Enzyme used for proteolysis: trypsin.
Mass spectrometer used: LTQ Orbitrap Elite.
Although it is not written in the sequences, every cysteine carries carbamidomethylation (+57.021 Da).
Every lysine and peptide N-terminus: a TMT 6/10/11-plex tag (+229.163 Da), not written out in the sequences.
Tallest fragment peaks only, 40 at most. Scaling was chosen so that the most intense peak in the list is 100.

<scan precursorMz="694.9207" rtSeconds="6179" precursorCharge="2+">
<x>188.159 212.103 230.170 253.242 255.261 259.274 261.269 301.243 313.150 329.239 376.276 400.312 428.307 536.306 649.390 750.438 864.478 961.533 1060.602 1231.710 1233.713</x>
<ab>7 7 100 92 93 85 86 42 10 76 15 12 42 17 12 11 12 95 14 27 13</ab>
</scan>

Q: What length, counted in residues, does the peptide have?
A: Length: 8 residues.

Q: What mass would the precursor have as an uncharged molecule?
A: Take the m/z, subtract 1.00728, multiply what remains by 2, and you get 1387.827 Da.

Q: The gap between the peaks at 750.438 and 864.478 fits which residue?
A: It works out to 114.040, which fits asparagine (N) (residue mass 114.043).

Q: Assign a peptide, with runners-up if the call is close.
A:
* VVPNTLCK | 0.99

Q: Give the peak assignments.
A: int PN at 212.103 | whole tag at 230.170 | a1 at 301.243 | int PNT at 313.150 | b1 at 329.239 | y1 at 376.276 | a2 at 400.312 | b2 at 428.307 | y2 at 536.306 | y3 at 649.390 | y4 at 750.438 | y5 at 864.478 | y6 at 961.533 | y7 at 1060.602

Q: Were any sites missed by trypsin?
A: Zero missed sites.

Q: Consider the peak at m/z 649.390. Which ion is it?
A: m/z 649.390 represents y3, namely the last 3 residues (LCK), charge 1+.